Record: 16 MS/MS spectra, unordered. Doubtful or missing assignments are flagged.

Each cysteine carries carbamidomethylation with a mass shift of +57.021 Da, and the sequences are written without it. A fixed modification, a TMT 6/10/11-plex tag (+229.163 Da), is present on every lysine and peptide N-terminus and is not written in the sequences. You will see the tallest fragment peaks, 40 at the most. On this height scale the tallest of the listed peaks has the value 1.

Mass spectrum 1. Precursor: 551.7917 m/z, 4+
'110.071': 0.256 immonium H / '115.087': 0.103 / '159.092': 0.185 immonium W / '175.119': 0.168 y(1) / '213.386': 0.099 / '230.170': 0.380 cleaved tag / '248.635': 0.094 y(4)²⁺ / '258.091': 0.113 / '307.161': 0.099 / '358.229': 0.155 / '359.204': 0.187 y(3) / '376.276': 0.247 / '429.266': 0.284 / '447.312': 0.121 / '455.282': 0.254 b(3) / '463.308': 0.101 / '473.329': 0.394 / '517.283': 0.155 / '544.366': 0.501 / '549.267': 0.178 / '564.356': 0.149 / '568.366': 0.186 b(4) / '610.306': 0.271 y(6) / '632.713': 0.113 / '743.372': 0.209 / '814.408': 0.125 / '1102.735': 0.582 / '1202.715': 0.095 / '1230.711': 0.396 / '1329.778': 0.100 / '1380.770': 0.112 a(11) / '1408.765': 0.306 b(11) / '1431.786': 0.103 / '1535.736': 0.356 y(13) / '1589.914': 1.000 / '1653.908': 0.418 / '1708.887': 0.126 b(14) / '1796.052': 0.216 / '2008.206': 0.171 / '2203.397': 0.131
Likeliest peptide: GPALTPIRDEEWGGHSPR - fairly confident, 90%
Theoretical neutral mass: 2203.1337 Da
Precursor mass error: +1.8 ppm
Order not shown by the fragments: G1-A3, P6-E11, S16-P17

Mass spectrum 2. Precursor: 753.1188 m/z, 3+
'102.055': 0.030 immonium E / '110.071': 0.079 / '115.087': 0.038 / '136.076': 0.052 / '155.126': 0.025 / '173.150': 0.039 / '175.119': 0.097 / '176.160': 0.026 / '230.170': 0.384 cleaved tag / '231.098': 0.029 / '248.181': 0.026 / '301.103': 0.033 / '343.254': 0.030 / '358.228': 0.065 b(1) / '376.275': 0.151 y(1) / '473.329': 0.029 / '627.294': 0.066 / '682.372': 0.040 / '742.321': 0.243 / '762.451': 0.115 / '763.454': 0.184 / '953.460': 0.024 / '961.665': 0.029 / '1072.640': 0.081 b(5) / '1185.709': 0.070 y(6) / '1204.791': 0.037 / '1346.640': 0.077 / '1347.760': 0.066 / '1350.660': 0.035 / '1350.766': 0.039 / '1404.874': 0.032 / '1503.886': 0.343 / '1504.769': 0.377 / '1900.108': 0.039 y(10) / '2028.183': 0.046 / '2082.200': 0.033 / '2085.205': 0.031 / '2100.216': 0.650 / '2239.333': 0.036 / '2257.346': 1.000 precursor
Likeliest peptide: QLEKDFSSMKK - fairly confident, 90%
Theoretical neutral mass: 2256.3323 Da
Precursor mass error: +1.0 ppm
Order not shown by the fragments: L2-D5, F6-K10

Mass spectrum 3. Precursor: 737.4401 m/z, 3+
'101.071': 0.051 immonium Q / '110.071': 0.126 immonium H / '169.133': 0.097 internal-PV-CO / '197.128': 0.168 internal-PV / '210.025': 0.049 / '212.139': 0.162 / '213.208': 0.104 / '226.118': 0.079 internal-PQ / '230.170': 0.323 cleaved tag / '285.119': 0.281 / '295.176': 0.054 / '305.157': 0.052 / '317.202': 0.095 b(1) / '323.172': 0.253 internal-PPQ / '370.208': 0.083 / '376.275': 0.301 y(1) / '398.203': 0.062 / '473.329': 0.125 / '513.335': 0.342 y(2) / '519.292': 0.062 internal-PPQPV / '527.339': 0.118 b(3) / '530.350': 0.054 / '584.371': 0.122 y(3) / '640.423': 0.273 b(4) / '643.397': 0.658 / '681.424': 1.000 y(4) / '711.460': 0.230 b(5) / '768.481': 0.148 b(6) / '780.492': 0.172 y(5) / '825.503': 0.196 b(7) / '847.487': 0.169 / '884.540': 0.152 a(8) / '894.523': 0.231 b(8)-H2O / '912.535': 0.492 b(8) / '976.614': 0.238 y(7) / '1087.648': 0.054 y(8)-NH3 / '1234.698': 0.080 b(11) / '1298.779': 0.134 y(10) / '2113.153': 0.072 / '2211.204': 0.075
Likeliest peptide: SPLLAGGSPPQPVVPAHK - confident, 99%
Theoretical neutral mass: 2209.2989 Da
Precursor mass error: -0.2 ppm
Order not shown by the fragments: P2-L3, P9-Q11, P12-V13

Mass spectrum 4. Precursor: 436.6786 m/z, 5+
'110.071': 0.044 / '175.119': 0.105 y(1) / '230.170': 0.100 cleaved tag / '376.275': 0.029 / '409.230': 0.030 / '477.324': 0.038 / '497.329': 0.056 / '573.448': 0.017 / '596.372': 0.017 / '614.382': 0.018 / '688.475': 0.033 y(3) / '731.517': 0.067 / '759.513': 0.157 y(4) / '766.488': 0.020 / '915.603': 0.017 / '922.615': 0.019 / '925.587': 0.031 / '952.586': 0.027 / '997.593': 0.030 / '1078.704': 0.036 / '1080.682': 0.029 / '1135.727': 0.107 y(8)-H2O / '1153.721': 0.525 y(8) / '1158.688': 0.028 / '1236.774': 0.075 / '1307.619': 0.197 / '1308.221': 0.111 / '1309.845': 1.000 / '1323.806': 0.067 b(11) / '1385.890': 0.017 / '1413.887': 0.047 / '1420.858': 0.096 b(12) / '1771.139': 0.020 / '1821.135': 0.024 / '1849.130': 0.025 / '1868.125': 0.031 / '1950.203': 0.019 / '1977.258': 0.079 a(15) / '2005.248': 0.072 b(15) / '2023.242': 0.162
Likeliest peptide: ALLTSTIPLSPPAKRR - fairly confident, 90%
Theoretical neutral mass: 2178.3618 Da
Precursor mass error: -2.4 ppm
Order not shown by the fragments: A1-P8, L9-P11, K14-R15

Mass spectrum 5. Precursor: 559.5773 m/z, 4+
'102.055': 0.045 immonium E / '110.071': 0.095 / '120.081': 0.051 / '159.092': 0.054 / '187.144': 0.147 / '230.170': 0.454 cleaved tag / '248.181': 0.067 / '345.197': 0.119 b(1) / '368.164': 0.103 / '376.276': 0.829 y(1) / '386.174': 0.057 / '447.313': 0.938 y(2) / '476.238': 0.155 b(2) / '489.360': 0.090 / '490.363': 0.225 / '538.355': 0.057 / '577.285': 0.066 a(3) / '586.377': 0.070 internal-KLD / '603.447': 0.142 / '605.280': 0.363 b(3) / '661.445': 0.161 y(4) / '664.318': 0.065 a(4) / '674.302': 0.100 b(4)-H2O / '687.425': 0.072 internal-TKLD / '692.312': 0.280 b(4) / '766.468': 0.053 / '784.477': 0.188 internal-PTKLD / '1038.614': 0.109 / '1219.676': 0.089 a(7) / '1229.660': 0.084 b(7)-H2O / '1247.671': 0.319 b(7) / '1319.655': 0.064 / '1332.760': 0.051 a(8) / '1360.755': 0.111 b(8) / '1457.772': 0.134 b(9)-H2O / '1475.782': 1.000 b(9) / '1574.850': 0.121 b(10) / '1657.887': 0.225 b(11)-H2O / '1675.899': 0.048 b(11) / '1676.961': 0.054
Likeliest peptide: DMESPTKLDVTLAK - confident, 99%
Theoretical neutral mass: 2234.2801 Da
Precursor mass error: +0.0 ppm
Order not shown by the fragments: P5-K7

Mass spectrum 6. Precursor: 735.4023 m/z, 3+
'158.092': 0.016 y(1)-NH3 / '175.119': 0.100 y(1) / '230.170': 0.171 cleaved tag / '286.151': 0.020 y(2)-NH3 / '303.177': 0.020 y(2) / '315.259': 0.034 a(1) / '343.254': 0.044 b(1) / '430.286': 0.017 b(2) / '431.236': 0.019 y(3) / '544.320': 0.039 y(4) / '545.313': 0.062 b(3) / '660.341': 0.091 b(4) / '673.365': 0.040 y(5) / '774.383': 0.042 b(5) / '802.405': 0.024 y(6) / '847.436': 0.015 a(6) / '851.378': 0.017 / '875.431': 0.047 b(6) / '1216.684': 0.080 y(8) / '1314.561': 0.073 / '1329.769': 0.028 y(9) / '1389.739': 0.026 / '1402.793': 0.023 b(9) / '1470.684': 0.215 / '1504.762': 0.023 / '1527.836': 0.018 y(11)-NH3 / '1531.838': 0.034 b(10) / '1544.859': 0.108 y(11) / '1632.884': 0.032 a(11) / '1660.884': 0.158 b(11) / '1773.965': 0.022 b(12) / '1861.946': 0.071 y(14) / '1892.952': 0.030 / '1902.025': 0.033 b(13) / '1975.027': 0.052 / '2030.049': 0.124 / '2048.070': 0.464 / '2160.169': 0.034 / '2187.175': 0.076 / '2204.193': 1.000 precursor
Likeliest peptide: LSDDNTIGKEEIQQR - confident, 99%
Theoretical neutral mass: 2203.1850 Da
Precursor mass error: +0.0 ppm
Order not shown by the fragments: G8-K9

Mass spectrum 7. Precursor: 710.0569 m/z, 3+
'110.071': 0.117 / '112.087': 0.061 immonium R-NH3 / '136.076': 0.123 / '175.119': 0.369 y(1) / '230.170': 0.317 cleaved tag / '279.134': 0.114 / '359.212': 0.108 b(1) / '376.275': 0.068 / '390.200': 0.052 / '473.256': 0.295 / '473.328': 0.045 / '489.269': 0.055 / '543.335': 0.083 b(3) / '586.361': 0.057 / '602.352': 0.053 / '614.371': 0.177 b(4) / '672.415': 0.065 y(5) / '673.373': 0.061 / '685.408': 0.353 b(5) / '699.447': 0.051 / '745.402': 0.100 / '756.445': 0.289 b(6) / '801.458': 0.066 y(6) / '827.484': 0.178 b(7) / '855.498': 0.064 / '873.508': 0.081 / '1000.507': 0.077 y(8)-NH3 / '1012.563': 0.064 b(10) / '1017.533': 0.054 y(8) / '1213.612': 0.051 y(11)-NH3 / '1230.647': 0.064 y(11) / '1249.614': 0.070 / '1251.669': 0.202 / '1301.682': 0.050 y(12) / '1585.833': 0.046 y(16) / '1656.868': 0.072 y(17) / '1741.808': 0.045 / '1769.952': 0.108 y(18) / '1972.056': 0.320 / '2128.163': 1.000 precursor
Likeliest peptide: ELAAAAAAGGVSEEELVRR - confident, 99%
Theoretical neutral mass: 2127.1487 Da
Precursor mass error: +0.1 ppm
Order not shown by the fragments: S12-E13, E15-R18

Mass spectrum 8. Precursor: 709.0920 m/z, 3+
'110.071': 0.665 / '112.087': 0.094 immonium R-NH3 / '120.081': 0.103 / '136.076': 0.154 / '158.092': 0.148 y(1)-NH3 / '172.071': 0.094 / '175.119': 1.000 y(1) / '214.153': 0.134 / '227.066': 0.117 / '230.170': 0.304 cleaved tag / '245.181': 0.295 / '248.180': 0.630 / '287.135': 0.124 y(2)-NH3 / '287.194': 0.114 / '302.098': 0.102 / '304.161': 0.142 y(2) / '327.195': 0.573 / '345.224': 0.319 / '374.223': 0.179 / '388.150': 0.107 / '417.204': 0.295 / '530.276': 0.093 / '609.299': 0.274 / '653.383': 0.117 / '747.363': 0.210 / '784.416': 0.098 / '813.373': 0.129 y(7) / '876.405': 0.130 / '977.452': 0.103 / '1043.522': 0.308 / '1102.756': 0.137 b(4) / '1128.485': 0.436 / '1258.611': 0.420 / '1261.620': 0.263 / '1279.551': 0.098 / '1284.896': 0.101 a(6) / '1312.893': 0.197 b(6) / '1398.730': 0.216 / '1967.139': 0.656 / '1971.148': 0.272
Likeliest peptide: TKGKPLPPGEEER - fairly confident, 90%
Theoretical neutral mass: 2124.2511 Da
Precursor mass error: +1.4 ppm
Order not shown by the fragments: T1-K4, P5-L6, P7-E11

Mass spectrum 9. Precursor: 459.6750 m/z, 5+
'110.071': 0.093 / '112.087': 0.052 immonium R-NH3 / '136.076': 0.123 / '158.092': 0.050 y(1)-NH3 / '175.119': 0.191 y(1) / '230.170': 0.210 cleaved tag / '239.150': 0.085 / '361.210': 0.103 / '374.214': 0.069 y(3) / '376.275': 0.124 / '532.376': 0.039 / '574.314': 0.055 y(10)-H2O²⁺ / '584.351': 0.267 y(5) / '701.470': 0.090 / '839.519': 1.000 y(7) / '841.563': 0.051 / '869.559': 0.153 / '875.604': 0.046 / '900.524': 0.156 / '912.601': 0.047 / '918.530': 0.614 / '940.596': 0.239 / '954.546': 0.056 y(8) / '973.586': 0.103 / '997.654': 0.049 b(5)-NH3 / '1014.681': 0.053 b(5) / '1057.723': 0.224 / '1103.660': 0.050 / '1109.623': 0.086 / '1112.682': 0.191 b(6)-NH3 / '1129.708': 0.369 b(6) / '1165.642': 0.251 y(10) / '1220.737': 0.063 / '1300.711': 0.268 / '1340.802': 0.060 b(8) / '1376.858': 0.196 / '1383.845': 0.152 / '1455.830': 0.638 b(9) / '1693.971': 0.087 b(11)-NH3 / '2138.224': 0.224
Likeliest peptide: KLTGRDPNDVRPIQAR - fairly confident, 90%
Theoretical neutral mass: 2293.3384 Da
Precursor mass error: +0.1 ppm
Order not shown by the fragments: K1-R5, P7-N8, V10-R11, P12-I13, Q14-A15

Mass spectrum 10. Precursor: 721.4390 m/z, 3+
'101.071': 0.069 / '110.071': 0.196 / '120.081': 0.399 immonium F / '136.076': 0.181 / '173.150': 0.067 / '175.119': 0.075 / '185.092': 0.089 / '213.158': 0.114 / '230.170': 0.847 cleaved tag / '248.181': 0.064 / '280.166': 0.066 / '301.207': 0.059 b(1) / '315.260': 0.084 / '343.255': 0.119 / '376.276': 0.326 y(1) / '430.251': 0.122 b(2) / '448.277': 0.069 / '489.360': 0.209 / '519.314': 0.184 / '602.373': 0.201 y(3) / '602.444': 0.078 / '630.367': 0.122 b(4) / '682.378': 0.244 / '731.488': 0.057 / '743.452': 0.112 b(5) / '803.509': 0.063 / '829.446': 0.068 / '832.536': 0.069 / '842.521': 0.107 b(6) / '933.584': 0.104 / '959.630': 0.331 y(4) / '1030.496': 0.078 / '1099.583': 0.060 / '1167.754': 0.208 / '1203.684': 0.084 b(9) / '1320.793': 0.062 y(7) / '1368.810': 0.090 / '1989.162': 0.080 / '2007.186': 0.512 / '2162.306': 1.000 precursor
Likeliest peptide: AELSLVFVDKPEK - confident, 99%
Theoretical neutral mass: 2161.2967 Da
Precursor mass error: -0.7 ppm
Order not shown by the fragments: L3-S4, F7-D9, P11-E12

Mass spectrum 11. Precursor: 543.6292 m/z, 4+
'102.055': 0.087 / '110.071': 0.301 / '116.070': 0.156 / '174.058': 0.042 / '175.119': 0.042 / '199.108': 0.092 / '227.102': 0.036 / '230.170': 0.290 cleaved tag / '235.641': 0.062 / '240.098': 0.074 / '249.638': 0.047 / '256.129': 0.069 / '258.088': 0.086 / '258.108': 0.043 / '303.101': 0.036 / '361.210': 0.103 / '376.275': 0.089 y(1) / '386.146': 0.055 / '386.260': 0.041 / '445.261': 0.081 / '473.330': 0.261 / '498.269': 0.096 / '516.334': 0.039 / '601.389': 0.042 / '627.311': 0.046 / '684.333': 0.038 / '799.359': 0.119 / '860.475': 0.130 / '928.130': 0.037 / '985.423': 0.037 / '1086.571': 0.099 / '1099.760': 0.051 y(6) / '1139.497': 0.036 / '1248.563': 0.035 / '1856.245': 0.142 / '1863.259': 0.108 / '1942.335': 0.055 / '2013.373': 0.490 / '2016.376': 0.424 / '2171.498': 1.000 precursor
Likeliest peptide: QKKPLVGKK - fairly confident, 90%
Theoretical neutral mass: 2170.4904 Da
Precursor mass error: -1.2 ppm
Order not shown by the fragments: Q1-K3, P4-K8

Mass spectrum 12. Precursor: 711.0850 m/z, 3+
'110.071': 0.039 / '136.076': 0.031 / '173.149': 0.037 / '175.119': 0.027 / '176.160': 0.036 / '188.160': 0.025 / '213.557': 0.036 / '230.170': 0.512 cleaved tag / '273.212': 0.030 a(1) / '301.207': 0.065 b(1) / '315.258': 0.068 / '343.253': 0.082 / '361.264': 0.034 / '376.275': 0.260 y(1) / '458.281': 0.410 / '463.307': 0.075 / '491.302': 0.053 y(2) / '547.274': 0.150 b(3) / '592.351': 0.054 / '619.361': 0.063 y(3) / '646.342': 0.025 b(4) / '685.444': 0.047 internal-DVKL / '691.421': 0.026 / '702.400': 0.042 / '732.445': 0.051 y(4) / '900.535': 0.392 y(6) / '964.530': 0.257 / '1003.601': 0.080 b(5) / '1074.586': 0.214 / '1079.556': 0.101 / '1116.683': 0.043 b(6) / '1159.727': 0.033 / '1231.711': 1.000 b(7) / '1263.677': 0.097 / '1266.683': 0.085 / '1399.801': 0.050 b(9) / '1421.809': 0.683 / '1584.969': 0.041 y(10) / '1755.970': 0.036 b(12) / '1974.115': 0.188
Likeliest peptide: AMDVKLDPALQDK - confident, 99%
Theoretical neutral mass: 2130.2327 Da
Precursor mass error: +0.2 ppm
Order not shown by the fragments: M2-D3, P8-A9

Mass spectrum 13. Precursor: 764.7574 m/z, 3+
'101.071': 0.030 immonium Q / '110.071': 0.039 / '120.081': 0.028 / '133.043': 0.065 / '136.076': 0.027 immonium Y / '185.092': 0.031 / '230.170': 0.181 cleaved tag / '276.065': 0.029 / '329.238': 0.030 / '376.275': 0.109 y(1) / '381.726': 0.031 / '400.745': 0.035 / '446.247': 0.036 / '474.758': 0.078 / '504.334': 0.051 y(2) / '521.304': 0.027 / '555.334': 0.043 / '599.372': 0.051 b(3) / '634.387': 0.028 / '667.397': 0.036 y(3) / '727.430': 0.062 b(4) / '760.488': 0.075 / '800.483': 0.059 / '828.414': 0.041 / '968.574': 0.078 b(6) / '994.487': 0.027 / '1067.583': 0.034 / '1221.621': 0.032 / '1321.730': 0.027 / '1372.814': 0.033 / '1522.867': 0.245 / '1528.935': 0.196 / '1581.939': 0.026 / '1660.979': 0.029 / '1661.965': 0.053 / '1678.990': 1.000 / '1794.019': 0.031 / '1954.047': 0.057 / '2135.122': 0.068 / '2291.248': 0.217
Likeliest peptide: QLQQLQEGTLQEYQK - fairly confident, 90%
Theoretical neutral mass: 2291.2527 Da
Precursor mass error: -1.0 ppm
Order not shown by the fragments: Q1-Q3, L5-Q6, E7-E12

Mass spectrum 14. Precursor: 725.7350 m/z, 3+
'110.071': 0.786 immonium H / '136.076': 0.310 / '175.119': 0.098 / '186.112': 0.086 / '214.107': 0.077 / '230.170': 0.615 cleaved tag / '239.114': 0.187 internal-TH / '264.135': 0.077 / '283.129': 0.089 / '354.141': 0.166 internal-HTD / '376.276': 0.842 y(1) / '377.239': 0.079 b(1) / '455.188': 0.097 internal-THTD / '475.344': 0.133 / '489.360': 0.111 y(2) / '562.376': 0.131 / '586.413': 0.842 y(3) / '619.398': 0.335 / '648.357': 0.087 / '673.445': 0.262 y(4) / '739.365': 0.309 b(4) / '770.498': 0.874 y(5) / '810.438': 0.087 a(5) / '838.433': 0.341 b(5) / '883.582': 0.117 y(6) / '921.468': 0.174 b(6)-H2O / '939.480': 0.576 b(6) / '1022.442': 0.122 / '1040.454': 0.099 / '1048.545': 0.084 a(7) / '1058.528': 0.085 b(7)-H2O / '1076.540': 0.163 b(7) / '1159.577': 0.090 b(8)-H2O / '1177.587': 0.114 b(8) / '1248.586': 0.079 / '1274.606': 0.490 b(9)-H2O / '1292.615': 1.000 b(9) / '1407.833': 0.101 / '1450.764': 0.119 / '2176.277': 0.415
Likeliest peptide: FTCTVTHTDLPSPLK - confident, 99%
Theoretical neutral mass: 2174.1811 Da
Precursor mass error: +0.9 ppm
Order not shown by the fragments: T2-T4

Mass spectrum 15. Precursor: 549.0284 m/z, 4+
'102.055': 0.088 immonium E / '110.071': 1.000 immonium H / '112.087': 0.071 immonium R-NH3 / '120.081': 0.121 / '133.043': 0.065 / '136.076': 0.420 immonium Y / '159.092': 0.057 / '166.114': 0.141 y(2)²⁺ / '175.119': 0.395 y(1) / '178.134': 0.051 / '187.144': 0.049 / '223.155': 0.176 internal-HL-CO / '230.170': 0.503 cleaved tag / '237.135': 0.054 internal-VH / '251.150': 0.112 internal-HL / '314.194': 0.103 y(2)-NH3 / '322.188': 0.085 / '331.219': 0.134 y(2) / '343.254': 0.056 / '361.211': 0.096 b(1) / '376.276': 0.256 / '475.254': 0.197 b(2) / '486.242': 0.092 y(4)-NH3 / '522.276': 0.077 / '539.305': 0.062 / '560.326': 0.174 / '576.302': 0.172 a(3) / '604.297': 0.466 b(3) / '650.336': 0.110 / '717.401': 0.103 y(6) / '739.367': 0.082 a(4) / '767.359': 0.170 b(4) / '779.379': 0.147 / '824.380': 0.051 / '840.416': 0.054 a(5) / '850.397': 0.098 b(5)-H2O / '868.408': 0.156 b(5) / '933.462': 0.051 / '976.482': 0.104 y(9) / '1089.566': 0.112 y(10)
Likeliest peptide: MNEYTVHLGSDTLGDRR - confident, 99%
Theoretical neutral mass: 2192.0847 Da
Precursor mass error: -0.1 ppm
Order not shown by the fragments: V6-H7, G9-D11, T12-D15

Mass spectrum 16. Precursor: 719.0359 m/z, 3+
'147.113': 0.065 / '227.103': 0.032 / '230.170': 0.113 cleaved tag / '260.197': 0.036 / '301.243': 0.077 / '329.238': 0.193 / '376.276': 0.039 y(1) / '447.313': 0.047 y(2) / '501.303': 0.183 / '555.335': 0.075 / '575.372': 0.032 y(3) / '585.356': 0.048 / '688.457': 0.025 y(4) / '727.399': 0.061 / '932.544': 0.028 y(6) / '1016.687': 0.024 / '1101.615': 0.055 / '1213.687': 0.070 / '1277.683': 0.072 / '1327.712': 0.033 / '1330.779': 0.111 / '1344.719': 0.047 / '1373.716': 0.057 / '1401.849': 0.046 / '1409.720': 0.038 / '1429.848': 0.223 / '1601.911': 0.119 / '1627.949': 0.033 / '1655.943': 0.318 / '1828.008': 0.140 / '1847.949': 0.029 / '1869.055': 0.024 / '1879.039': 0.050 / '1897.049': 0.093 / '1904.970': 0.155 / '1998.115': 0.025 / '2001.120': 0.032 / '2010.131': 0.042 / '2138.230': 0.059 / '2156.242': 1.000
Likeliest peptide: MQVSETCTGPM[Oxidation]LQAK - leaning, 70%; or M[Oxidation]QVSETCTGPMLQAK - doubtful, 15%

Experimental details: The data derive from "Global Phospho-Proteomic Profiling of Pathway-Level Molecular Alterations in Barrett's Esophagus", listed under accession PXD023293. The biological material was derived from Homo sapiens. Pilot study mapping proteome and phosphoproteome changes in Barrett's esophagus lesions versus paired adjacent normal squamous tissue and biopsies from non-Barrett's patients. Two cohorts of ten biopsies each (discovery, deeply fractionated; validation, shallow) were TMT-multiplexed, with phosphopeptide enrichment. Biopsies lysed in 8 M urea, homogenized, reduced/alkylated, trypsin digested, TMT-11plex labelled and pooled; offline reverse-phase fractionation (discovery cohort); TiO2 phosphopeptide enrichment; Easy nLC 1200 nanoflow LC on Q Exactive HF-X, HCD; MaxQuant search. Protease used: trypsin. The data come from Q Exactive HF-X. Fragment m/z values are singly charged equivalents where a charge could be assigned, and as recorded otherwise.